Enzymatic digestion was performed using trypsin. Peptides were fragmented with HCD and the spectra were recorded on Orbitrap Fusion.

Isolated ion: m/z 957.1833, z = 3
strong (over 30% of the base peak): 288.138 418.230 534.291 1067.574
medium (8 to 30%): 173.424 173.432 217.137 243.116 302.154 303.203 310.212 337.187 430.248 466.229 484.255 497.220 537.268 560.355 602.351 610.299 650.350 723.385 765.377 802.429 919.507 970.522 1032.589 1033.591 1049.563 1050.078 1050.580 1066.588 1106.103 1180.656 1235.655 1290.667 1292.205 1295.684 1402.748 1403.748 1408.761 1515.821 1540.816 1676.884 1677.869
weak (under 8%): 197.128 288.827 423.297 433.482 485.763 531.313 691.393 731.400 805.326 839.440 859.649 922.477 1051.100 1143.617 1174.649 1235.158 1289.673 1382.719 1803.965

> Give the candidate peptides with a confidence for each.
GVMLGANQPVILHMLDIPPAAEALN[Deamidated]GVK (prob. 99%)

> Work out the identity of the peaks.
- 303.203: y3
- 418.230: y4
- 531.313: y5
- 602.351: y6
- 731.400: y7
- 802.429: y8
- 970.522: y10
- 485.763: y10++
- 1067.574: y11
- 534.291: y11++
- 1180.656: y12
- 1295.684: y13
- 1408.761: y14
- 1676.884: y16
- 1050.078: y20++
- 1235.158: y24++
- 288.138: b3
- 1049.563: y11-H2O
- 197.128: PV internal
- 302.154: MLG internal
- 310.212: PVI internal
- 337.187: PPAA internal
- 423.297: PVIL internal
- 466.229: PPAAE internal
- 497.220: HMLD internal
- 537.268: PPAAEA internal
- 560.355: PVILH internal
- 691.393: PVILHM internal

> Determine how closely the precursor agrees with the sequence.
Theoretical m/z = 957.1820, thus error = +1.4 ppm.

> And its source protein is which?
Malate dehydrogenase, cytoplasmic (NR1, Q9SML8, Beta vulgaris), residues 28 to 55.

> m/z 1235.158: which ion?
You are looking at y24++ at m/z 1235.158, which corresponds to the last 24 residues (GANQPVILHMLDIPPAAEALNGVK), charge 2+.

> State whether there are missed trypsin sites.
It has none.